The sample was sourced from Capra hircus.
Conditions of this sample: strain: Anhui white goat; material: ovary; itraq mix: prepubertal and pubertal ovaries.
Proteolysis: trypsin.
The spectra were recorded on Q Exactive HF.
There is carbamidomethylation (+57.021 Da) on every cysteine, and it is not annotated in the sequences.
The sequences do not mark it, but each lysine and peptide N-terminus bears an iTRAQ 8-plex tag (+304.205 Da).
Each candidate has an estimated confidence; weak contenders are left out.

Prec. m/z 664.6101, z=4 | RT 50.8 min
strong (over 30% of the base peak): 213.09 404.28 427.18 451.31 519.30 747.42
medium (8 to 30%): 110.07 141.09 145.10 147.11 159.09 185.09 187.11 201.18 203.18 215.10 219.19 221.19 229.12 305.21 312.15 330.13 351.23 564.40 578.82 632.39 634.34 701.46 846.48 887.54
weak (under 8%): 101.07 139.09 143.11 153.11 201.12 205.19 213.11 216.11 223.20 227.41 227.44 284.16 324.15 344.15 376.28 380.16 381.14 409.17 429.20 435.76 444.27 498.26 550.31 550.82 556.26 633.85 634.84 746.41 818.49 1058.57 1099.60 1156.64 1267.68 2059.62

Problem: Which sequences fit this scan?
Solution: VDIDVPDVDVQGPDWHLK
Chance of being right: 99%

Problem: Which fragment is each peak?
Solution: 101.07 = immonium Q; 110.07 = immonium H; 159.09 = immonium W; 185.09 = int. PD-CO; 187.11 = int. DV-CO; 201.12 = int. DI-CO; 213.09 = int. PD; 215.10 = int. DV; 216.11 = int. DV isotope; 229.12 = int. DI; 305.21 = cleaved tag; 312.15 = int. DVP; 324.15 = int. WH; 330.13 = int. DVD; 351.23 = y3++; 376.28 = a1; 404.28 = b1; 427.18 = int. DVPD; 435.76 = y4-NH3++; 444.27 = y4++; 451.31 = y1; 519.30 = b2; 550.31 = y6++; 564.40 = y2; 578.82 = y7++; 632.39 = b3; 633.85 = y8-H2O++; 634.34 = y8-NH3++; 701.46 = y3; 747.42 = b4; 818.49 = a5; 846.48 = b5; 887.54 = y4; 1058.57 = b7; 1156.64 = y7; 1267.68 = y8-NH3

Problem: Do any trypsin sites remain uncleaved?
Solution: No site was missed.